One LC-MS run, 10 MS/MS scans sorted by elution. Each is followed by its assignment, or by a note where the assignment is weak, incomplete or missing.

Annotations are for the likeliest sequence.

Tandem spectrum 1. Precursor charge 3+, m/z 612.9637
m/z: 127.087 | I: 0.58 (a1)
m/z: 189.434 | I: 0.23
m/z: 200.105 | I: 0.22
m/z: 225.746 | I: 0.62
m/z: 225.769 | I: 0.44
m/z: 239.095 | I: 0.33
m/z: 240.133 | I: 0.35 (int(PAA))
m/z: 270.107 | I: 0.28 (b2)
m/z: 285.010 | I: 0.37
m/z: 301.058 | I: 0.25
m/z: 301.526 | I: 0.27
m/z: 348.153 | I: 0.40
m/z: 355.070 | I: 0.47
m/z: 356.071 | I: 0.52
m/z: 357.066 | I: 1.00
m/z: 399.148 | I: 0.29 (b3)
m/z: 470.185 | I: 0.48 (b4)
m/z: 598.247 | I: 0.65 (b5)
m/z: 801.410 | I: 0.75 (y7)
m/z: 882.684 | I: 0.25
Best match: (cam)-PDEAQPAAAQPDQKADK [unlikely, 35%]; alternatively anything else [likely, 65%]

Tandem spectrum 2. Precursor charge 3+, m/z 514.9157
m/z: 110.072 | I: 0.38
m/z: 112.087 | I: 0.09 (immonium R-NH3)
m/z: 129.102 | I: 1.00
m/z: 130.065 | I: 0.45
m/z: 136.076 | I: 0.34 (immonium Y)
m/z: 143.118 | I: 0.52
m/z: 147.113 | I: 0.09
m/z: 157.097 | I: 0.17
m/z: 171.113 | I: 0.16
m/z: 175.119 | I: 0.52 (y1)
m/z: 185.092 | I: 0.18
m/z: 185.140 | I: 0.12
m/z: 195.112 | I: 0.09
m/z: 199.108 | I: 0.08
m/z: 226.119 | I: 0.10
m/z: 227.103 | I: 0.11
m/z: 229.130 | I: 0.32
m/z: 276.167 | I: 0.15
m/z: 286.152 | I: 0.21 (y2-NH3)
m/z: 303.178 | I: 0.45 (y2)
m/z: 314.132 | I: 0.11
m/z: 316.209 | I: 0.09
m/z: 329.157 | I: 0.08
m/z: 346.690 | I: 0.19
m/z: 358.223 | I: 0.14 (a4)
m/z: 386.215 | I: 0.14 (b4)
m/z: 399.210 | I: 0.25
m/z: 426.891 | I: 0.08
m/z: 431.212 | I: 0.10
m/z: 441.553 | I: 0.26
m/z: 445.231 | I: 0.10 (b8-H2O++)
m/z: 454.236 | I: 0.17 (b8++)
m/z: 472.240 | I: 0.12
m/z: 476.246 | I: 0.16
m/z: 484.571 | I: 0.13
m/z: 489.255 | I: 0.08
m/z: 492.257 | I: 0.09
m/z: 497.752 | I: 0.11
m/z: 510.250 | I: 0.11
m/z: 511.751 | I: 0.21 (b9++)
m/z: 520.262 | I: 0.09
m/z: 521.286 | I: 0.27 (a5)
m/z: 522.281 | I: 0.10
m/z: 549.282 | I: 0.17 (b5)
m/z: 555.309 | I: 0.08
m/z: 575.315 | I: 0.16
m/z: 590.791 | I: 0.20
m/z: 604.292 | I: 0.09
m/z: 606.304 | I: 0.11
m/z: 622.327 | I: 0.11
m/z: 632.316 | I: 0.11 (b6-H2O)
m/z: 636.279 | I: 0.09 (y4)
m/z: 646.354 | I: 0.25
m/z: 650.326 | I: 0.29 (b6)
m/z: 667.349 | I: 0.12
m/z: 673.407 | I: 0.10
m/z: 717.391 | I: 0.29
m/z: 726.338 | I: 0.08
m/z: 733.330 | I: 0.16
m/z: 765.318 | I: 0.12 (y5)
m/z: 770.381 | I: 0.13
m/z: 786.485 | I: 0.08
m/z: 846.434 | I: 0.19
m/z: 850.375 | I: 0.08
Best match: RAASYTKEDW(diox)QR [likely, 75%]; alternatively anything else [unlikely, 25%]

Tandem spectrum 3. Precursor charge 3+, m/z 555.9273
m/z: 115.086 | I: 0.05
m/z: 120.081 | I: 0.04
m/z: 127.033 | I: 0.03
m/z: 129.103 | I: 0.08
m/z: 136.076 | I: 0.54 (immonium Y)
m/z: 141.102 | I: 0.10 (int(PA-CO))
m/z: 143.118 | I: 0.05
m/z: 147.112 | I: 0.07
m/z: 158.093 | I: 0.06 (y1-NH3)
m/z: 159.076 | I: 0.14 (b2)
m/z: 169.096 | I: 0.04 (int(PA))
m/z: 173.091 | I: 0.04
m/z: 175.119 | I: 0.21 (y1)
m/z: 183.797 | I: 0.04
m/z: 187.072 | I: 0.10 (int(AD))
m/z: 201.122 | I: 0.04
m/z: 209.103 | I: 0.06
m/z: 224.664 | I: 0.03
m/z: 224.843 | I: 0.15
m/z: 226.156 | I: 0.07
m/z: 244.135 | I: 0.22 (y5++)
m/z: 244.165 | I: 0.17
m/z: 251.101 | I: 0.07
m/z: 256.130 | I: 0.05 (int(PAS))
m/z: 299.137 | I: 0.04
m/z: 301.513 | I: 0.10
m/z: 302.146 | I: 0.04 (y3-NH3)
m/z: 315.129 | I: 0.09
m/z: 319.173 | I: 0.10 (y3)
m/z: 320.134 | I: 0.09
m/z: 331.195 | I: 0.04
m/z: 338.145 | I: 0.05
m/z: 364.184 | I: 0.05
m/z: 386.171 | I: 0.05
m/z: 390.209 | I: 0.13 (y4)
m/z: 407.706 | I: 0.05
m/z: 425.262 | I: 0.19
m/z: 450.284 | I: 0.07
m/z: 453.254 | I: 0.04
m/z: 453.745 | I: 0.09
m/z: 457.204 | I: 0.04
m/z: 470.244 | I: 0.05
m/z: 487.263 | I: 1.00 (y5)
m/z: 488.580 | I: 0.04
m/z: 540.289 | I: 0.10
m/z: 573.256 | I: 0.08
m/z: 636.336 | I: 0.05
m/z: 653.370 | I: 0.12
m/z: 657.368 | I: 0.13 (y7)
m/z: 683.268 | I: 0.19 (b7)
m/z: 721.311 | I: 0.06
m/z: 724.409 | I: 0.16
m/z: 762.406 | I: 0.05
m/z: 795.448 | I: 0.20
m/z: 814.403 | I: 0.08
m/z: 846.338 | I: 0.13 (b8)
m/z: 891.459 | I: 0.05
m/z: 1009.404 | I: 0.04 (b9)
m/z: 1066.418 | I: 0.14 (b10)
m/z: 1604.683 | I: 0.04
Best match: GTH(cam)SGADYYGIPASGR [possible, 45%]; alternatively (cam)-GTHSGADYYGIPASGR [unlikely, 15%]; alternatively GTHSGAD(cam)YYGIPASGR [unlikely, 10%]; alternatively anything else [unlikely, 30%]
The doubt is over which residue is modified.

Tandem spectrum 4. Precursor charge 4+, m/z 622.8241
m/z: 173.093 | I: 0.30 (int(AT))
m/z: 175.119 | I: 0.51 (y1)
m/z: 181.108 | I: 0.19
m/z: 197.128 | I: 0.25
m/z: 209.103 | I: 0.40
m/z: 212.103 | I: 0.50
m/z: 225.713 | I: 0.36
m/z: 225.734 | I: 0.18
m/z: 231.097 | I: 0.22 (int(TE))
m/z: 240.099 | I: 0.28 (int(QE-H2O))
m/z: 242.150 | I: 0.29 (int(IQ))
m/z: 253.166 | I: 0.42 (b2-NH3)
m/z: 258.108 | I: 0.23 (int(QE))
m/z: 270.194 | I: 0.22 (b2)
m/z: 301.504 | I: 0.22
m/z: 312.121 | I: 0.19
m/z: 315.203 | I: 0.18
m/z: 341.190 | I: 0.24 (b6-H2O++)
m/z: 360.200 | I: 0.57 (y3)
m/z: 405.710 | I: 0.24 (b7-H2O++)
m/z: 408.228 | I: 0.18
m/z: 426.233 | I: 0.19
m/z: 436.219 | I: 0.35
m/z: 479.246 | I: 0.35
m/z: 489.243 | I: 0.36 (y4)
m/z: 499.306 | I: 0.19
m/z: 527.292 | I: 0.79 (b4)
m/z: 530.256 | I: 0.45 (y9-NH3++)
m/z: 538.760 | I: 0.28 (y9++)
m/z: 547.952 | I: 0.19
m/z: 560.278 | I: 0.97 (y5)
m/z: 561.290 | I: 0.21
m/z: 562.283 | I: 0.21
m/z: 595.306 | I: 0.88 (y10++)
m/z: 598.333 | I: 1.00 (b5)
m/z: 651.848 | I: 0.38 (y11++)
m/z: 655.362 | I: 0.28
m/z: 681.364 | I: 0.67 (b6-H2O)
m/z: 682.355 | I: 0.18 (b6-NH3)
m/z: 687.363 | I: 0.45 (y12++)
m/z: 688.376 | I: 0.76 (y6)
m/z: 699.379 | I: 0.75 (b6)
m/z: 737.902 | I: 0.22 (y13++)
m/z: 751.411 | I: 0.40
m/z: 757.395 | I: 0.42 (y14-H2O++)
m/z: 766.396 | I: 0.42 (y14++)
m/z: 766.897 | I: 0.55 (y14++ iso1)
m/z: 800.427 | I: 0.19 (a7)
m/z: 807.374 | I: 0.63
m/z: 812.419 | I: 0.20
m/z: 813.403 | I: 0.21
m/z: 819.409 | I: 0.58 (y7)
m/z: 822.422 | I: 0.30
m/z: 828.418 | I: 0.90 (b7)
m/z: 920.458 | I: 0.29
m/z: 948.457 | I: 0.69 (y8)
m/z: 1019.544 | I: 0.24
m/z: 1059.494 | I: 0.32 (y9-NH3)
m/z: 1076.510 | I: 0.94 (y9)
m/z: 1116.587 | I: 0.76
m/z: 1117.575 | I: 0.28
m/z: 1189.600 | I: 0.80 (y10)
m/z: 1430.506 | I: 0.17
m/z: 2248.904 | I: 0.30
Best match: LRQEATEQGTAIIQEMKAEGQR isolated at M+1 [confident, 99%]

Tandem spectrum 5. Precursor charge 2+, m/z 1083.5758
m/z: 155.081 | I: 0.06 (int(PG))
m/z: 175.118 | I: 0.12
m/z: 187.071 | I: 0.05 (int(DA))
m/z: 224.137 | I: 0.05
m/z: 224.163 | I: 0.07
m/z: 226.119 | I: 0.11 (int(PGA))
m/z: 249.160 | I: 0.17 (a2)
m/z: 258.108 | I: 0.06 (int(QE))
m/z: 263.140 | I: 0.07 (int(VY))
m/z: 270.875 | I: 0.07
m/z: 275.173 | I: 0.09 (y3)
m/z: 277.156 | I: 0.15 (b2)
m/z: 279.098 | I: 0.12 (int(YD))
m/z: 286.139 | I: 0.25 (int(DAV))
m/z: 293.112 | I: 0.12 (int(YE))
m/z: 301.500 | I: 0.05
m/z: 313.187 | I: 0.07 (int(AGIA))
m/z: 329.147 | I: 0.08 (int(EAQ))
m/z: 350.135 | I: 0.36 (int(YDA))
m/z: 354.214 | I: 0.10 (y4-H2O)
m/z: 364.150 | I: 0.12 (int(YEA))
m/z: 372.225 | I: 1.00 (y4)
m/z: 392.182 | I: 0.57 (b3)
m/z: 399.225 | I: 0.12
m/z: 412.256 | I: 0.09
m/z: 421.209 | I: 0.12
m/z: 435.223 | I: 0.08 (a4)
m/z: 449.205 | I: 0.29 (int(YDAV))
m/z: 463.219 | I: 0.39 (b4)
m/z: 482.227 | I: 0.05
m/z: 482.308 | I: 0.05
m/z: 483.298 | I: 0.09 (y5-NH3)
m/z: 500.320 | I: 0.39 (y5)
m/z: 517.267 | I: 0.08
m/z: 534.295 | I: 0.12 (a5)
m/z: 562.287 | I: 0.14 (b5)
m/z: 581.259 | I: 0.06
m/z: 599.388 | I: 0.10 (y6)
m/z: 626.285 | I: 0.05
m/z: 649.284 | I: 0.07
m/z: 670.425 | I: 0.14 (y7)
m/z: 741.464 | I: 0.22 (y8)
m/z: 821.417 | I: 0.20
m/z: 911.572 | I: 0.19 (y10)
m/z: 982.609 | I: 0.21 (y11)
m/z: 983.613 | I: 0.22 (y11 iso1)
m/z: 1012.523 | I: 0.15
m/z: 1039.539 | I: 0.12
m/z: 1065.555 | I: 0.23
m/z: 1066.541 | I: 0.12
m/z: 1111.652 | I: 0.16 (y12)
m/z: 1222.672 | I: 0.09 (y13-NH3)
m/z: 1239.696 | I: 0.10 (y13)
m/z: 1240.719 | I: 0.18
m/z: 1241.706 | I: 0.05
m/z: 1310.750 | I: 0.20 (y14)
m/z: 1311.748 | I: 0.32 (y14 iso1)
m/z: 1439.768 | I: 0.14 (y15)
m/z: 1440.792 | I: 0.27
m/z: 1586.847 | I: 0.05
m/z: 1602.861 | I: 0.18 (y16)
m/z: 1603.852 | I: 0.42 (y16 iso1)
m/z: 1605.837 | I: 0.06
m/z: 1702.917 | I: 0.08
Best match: IYDAVYEAQEAGIAAVKPGAK isolated at M+2 [confident, 99%]

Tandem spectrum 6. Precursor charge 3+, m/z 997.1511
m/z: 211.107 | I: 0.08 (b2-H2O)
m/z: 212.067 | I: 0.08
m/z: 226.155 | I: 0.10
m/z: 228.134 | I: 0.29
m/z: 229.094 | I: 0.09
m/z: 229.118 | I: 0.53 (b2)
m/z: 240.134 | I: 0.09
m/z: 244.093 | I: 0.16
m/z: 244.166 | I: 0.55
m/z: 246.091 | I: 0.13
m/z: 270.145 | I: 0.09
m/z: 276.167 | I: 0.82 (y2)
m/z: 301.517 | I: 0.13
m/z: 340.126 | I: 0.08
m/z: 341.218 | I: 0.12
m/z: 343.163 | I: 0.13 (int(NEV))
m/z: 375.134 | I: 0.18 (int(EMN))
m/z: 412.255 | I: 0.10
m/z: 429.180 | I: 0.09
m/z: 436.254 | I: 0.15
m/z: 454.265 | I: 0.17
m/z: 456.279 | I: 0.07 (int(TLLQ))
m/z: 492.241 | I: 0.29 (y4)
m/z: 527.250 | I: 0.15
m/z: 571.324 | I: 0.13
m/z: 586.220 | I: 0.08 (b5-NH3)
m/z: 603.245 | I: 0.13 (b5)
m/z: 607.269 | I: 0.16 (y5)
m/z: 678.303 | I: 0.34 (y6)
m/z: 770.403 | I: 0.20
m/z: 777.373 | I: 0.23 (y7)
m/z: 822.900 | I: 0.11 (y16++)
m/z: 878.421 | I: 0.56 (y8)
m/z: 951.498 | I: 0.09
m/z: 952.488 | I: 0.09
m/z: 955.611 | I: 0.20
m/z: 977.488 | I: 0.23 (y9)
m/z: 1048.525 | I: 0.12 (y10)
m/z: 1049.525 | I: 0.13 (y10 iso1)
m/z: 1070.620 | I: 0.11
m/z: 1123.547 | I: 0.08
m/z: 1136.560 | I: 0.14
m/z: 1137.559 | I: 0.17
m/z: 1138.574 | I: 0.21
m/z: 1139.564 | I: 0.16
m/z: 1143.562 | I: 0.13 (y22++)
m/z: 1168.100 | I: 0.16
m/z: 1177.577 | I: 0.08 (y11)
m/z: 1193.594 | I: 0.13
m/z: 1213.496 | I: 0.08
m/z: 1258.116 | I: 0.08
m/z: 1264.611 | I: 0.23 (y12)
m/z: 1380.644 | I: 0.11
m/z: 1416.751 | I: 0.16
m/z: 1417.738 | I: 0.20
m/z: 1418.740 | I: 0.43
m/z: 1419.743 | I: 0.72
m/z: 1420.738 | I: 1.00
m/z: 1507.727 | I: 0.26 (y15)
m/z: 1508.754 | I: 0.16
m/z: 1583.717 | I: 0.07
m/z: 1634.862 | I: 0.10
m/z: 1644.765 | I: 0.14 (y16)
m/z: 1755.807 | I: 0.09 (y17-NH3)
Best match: VEMNEVDATLLQHSGVSEAVTVADTDTR isolated at M+2 [probable, 95%]

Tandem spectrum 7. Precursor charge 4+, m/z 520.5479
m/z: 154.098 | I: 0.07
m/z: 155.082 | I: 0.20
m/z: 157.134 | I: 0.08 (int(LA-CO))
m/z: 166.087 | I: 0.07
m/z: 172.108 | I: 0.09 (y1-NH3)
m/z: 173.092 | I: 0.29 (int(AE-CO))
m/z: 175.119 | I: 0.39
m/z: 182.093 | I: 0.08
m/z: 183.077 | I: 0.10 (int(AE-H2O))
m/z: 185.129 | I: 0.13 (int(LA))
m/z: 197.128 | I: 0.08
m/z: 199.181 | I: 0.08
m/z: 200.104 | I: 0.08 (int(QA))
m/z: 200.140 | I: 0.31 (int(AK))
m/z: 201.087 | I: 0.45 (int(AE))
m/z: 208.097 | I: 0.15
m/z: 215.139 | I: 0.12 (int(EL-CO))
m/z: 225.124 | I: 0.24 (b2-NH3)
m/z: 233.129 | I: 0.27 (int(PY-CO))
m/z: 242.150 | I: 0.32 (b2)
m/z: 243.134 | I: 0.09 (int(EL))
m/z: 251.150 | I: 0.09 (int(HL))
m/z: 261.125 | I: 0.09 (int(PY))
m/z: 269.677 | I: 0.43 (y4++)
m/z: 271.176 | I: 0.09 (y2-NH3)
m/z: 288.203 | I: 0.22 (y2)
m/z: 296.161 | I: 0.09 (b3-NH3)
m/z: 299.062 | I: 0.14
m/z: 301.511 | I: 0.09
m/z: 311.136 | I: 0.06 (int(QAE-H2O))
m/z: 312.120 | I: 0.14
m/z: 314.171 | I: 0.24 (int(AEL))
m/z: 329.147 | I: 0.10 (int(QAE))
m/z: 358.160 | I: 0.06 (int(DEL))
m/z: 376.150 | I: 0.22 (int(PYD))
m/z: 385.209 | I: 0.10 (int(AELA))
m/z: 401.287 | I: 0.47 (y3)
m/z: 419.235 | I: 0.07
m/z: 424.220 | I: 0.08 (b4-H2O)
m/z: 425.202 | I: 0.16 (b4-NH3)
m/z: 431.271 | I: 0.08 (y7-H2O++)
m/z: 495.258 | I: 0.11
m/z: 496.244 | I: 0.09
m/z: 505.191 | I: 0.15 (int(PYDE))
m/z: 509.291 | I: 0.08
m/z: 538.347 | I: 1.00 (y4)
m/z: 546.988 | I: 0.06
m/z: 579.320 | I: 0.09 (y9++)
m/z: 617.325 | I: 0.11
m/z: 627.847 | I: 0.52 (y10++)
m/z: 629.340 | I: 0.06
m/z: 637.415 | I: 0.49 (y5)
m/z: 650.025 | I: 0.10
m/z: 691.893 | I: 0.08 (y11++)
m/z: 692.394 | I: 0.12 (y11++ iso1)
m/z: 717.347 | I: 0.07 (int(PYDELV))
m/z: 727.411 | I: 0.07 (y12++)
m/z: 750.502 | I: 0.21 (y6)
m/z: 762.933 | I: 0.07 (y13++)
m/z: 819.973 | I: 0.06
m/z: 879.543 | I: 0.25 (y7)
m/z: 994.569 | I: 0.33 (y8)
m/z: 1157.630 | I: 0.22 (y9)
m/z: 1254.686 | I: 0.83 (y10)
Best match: IQAELAAKPYDELVHLVR(me) [likely, 70%]; alternatively anything else [unlikely, 30%]

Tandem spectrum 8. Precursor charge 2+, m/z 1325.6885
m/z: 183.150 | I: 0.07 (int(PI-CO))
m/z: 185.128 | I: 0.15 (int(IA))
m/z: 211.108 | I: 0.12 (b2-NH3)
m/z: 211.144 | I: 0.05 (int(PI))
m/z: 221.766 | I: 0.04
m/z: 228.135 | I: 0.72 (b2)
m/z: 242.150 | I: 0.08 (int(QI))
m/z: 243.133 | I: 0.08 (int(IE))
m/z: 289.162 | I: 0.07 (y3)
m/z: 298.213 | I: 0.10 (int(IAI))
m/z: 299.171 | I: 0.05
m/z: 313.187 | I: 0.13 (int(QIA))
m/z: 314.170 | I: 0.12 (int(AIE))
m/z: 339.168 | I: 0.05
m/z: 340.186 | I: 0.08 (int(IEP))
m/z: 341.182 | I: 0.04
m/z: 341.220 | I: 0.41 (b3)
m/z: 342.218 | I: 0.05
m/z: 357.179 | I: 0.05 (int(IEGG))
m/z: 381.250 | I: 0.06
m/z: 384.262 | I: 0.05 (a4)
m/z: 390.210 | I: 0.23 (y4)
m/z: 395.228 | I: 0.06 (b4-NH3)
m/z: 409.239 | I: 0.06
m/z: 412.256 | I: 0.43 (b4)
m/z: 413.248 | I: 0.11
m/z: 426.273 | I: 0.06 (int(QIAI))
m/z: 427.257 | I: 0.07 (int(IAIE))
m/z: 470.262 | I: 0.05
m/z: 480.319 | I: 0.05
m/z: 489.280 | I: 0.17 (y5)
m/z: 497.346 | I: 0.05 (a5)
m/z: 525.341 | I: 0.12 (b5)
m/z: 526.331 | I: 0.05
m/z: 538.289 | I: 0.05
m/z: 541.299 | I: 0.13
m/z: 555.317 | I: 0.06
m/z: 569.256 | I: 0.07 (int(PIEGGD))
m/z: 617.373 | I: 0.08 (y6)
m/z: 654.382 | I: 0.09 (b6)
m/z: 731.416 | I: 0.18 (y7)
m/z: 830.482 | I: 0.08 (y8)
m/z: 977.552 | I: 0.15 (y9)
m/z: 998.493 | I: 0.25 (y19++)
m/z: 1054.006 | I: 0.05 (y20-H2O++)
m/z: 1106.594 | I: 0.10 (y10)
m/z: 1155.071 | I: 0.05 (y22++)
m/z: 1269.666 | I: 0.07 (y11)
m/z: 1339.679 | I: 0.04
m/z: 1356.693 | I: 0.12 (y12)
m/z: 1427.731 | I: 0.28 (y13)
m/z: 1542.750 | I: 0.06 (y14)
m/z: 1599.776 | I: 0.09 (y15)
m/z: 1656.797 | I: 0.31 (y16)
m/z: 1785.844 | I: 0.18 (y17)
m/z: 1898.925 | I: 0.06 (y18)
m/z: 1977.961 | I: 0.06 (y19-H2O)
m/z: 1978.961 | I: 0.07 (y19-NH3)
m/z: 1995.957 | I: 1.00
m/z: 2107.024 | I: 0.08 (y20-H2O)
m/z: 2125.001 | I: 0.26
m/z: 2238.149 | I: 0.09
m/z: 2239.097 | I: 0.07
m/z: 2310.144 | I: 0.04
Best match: VQIAIEPIEGGDASYEFVNKVTGGR isolated at M+1 [confident, 99%]

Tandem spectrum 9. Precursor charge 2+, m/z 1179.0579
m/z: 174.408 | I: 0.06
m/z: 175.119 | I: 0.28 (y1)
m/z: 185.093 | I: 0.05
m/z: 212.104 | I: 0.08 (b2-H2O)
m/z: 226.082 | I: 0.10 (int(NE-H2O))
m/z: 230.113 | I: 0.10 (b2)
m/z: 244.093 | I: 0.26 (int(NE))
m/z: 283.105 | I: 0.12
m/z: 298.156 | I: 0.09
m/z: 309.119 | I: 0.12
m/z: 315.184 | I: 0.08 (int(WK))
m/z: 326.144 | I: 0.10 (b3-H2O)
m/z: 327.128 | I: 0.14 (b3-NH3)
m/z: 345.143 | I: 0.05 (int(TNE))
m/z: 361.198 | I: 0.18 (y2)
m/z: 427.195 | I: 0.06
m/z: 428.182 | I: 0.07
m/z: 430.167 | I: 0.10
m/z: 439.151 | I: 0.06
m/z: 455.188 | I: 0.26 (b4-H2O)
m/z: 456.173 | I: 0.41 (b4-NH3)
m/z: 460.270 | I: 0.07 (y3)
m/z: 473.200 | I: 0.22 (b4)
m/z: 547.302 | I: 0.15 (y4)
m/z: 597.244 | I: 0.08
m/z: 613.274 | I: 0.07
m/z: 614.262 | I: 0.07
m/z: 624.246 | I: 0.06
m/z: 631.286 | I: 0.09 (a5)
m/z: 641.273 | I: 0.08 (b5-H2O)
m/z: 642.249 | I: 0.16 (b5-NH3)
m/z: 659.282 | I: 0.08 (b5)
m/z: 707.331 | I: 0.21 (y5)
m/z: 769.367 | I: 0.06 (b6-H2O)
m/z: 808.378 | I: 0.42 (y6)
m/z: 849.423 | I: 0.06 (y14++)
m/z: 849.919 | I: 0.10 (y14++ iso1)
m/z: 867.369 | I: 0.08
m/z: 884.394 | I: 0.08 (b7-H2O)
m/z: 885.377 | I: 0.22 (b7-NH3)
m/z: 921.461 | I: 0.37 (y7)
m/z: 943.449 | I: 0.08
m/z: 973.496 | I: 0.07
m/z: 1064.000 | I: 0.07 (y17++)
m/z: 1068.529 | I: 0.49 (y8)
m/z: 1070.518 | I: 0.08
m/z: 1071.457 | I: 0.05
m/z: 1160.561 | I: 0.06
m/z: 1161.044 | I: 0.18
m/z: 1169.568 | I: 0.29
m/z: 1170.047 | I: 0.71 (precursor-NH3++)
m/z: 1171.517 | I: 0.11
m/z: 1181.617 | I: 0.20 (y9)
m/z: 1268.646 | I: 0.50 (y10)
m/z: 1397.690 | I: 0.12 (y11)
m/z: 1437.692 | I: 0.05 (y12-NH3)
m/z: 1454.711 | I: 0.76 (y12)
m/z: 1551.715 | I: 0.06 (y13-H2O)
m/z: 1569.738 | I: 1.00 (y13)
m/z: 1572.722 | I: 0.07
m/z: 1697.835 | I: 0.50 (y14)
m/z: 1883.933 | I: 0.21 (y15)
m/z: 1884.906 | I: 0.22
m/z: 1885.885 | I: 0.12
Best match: QTNEWKDGESLFLTC(cam)SVWR isolated at M+1 [confident, 99%]

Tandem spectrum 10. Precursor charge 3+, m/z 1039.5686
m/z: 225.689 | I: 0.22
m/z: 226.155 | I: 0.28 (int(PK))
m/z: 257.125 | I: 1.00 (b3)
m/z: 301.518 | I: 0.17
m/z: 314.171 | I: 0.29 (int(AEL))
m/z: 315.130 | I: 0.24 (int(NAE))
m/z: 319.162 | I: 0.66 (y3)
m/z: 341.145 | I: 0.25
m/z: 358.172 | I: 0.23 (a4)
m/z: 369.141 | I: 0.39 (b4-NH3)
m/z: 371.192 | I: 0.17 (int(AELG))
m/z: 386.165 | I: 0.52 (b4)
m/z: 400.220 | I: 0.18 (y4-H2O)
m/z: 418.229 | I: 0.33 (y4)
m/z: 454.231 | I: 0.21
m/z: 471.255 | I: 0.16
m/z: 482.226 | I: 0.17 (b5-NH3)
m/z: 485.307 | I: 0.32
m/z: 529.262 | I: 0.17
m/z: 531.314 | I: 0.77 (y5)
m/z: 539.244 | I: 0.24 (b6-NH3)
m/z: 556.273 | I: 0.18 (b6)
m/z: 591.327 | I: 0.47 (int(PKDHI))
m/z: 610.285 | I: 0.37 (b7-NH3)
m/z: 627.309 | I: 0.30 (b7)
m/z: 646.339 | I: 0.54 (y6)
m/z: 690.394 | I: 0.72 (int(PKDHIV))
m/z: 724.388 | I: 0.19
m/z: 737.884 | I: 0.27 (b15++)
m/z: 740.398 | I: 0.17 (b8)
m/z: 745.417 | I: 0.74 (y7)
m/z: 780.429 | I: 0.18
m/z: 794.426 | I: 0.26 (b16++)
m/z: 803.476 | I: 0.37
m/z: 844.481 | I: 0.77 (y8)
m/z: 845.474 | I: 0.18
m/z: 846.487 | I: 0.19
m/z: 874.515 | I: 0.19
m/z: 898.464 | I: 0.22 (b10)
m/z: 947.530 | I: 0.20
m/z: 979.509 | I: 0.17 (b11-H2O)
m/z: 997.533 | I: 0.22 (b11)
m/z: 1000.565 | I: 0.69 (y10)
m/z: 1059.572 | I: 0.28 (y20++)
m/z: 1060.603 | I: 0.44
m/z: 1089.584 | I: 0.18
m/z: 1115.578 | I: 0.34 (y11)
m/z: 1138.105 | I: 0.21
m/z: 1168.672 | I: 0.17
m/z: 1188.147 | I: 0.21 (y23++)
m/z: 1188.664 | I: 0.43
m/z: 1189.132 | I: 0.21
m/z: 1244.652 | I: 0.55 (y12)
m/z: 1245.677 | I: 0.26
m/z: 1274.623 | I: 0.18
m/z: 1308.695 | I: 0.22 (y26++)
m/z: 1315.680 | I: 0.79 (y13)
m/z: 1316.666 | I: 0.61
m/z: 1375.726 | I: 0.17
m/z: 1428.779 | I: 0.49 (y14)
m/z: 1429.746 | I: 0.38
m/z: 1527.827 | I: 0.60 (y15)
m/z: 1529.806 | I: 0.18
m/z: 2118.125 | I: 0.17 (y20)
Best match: ANAELGALTGVPKDHIVIAEDGVVVDLVDGK isolated at M+2 [confident, 99%]

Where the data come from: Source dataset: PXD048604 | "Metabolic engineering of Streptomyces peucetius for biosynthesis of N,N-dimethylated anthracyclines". Species sampled: Streptomyces peucetius subsp. caesius. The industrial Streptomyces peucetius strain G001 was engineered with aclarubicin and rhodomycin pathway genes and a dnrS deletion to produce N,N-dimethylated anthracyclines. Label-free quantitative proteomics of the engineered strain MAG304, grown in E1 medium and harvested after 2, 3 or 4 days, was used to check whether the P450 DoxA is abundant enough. The sample was digested using trypsin. Tandem mass spectra were obtained on Q Exactive HF by means of HCD fragmentation.